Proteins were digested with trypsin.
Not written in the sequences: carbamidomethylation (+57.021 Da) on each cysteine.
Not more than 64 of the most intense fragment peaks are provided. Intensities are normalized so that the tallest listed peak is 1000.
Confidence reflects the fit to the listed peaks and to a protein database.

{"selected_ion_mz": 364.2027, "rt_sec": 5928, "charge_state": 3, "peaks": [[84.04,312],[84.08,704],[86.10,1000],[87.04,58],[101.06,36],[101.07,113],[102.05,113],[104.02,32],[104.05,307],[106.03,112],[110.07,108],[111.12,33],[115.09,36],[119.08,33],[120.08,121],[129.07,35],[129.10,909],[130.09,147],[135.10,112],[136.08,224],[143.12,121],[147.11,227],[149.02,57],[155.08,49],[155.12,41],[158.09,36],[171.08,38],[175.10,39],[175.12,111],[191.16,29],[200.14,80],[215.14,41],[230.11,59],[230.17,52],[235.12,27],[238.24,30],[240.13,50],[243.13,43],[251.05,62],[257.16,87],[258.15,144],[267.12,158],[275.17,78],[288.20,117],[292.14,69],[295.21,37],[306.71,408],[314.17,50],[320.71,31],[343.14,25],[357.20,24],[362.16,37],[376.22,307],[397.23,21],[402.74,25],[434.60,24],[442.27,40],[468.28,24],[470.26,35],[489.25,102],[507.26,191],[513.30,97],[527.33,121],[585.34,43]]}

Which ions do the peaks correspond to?
86.10 [L/I immonium], 129.10 [y(1)-H2O], 84.08 [K-NH3 immonium], 84.04 [E-H2O immonium], 104.05 [M immonium], 376.22 [y(3)], 147.11 [y(1)], 507.26 [y(4)], 130.09 [y(1)-NH3], 258.15 [y(2)-NH3], 102.05 [E immonium], 101.07 [Q immonium], 489.25 [y(4)-H2O], 513.30 [b(5)], 257.16 [b(5)^2], 200.14 [b(2)], 275.17 [y(2)], 314.17 [internal IEA], 442.27 [b(4)], 295.21 [b(3)-H2O]

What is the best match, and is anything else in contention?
{"AKIEAAMTQK": "almost certain, 99%"}

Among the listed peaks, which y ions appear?
y1, y2, y3 and y4.

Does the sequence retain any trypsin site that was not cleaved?
It contains 1, located after K2.

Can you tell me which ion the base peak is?
The m/z 86.10 peak is L/I immonium, meaning the immonium ion of leucine or isoleucine.